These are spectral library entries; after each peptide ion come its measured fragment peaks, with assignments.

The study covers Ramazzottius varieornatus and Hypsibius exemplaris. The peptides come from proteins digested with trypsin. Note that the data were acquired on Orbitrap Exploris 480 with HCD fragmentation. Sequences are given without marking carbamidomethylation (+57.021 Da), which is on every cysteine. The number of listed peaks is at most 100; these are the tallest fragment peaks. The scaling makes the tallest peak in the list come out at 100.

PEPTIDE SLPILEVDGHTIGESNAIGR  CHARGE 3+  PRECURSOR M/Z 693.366
173.129 94 a2
175.119 9 y1
183.149 100 int LP-CO
185.092 6
187.144 7 int TI-CO
195.088 4 int GH
201.124 22 b2
211.144 59 int LP
215.139 9 int TI
232.142 5 y2
243.135 12 int LE
324.230 14 int LPI
416.264 6 y4
431.227 13
453.275 9 int PILE
472.747 7
481.749 10
530.309 7 y5
577.795 7 y11²⁺
606.311 11 y12²⁺
617.338 8 y6
620.663 10
620.988 9
626.655 22
627.000 20
627.325 11
663.823 5 y13²⁺
664.321 9
713.357 13 y14²⁺
752.361 9
768.872 16 y15-H2O²⁺
769.378 17 y15-NH3²⁺
777.877 31 y15²⁺
803.402 67 y8
825.411 26 y16-H2O²⁺
834.422 95 y16²⁺
874.443 8
882.459 7 y17-NH3²⁺
890.973 19 y17²⁺
891.460 29
916.488 38 y9
930.485 9 y18-H2O²⁺
939.495 29 y18²⁺
939.990 48 y18²⁺ iso1
1017.533 42 y10
1018.521 11
1154.595 10 y11
1211.608 10 y12
1230.646 7
1326.646 10 y13
1327.654 10 y13 iso1
How sure: 0.99

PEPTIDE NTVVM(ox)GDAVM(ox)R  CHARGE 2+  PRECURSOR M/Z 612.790
129.065 7
143.082 11
166.086 8
171.076 15
171.149 10
172.073 4
173.129 8 int TV-CO
175.118 10 y1
183.113 6 int TV-H2O
188.103 37 a2
198.087 44 b2-H2O
201.123 8 int TV
216.098 87 b2
216.123 7
247.111 6 int VM(ox)
269.161 21
270.146 9
271.140 10
280.131 5
287.172 10 a3
297.156 55 b3-H2O
298.142 10 b3-NH3
300.195 6 int TVV
315.166 48 b3
322.156 6 y2
346.183 4
374.176 8 y7-CH4SO²⁺
396.226 5 b4-H2O
406.181 9 y7²⁺
414.237 11 b4
421.223 7 y3
423.710 9 y8-CH4SO²⁺
428.262 10 y4-CH4SO
455.709 20 y8²⁺
492.257 21 y4
548.792 4
600.310 27 y6-CH4SO
607.291 6 y5
632.778 4
664.306 54 y6
683.346 18
684.339 4
747.346 71 y7-CH4SO
782.416 32
811.344 77 y7
828.416 4
846.414 100 y8-CH4SO
881.483 13
910.412 93 y8
920.396 6
945.485 29 y9-CH4SO
992.889 5
1009.480 23 y9
1039.321 4
How sure: 0.99

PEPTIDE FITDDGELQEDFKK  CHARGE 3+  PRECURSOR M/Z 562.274
169.098 7
171.076 8
186.092 11
187.072 6
187.145 5
189.087 11
202.081 9
215.137 5
217.081 22
218.150 7
233.165 100 a2
233.194 3
249.123 85
261.159 17 b2
275.207 5 y2
276.171 6
277.119 39
287.171 5
302.098 11 int DGE
313.115 4
315.161 4
316.164 12
332.109 11 int TDD
365.218 9
371.122 4
387.203 10
389.127 4
417.126 5 int DDGE
422.277 14 y3
500.161 8
518.173 12
533.308 91
537.303 8 y4
547.277 9 y9²⁺
604.795 11 y10²⁺
605.293 12 y10²⁺ iso1
613.250 5
630.305 5
646.392 13
662.309 12 y11²⁺
666.348 14 y5
703.827 5 y12-H2O²⁺
704.326 6 y12-NH3²⁺
712.831 35 y12²⁺
760.438 5
776.395 7 y6-H2O
777.380 12 y6-NH3
794.402 19 y6
847.469 81
907.484 27 y7
909.480 5
958.492 5
976.507 13
1093.552 15 y9
1208.588 11 y10
1209.595 11 y10 iso1
1323.630 4 y11
How sure: 0.99

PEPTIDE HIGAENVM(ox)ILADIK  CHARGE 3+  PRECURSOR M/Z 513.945
185.166 13
201.123 15
213.158 12
223.155 40 a2
226.083 11 int EN-H2O
227.557 13
243.133 14
244.093 20 int EN
248.161 20
251.151 34 b2
260.197 71 y2
288.204 33
300.157 16 int LAD
319.196 23
347.699 21
358.137 15
375.229 15 y3
379.209 32 b4
397.212 11
397.736 19
413.244 21 int ILAD
432.286 13
446.261 31 y4
508.254 45 b5
548.513 11
551.306 12
559.354 55
622.296 100 b6
672.431 63 y6
675.368 37
716.402 14
717.406 14
721.365 43 b7
755.467 25 y7-CH4SO
802.460 13
819.468 31 y7
822.448 15
887.105 13
923.470 15
How sure: 0.99